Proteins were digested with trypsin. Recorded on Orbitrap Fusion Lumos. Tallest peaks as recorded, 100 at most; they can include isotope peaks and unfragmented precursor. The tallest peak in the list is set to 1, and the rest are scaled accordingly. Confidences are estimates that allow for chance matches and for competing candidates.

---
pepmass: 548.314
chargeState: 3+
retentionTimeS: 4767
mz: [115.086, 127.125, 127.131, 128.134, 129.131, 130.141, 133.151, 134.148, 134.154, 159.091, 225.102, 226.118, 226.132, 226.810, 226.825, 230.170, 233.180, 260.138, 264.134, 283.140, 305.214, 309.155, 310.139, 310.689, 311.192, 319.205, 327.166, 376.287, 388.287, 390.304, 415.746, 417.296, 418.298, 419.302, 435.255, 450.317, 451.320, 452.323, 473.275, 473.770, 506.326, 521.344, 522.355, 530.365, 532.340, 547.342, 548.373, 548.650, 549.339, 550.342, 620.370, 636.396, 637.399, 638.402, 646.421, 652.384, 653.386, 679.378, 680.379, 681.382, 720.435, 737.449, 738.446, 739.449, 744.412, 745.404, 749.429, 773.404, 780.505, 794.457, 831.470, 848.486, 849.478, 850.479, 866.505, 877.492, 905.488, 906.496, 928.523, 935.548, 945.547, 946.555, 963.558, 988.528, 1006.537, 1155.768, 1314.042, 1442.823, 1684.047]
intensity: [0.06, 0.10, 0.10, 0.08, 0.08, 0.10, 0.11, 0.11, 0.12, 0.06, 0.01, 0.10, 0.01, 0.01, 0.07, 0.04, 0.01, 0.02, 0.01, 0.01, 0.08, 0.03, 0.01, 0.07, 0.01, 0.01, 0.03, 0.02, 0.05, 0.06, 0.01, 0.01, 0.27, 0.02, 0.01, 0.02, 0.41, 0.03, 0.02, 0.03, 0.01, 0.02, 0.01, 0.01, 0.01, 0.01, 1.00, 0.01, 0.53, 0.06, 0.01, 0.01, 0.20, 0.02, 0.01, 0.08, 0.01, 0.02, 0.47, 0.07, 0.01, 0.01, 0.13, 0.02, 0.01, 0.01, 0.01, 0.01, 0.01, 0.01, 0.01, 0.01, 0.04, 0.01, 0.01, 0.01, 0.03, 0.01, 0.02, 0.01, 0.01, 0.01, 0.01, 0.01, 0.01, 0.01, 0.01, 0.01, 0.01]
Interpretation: [TMTpro]-IMMPQTWK[TMTpro]
How sure: 0.99
Modified residues: a TMTpro tag on the N-terminus and a TMTpro tag on K8
Cleavages seen: 6 of 7
Precursor neutral mass: 1641.920 Da
Stretches of unproven order: none
Fragment assignments:
y1	451.32
y2	637.40
y2^2	319.21
y3	738.45
y4	866.51
y5	963.56
b1	418.30
b3	680.38
b5	905.49
b6	1006.54
y2-NH3	620.37
y2-NH3^2	310.69
y3-H2O	720.44
y4-NH3	849.48
y5-H2O	945.55
y5-H2O^2	473.28
y5-NH3^2	473.77
b6-H2O	988.53
a1	390.30
a2	521.34
a3	652.38
a5	877.49
internal-PQ	226.12
internal-PQT-H2O	309.16
internal-PQT	327.17
imm. W	159.09
tag ion	305.21
reporter	127.13
reporter	127.13
reporter	128.13
reporter	129.13
reporter	130.14
reporter	133.15
reporter	134.15
reporter	134.15
y2-NH3^2+i	311.19
b1+i	419.30
y1+i	452.32
y2+i	638.40
a3+i	653.39
b3+i	681.38
y3+i	739.45
y4-NH3+i	850.48
b5+i	906.50
y5-H2O+i	946.56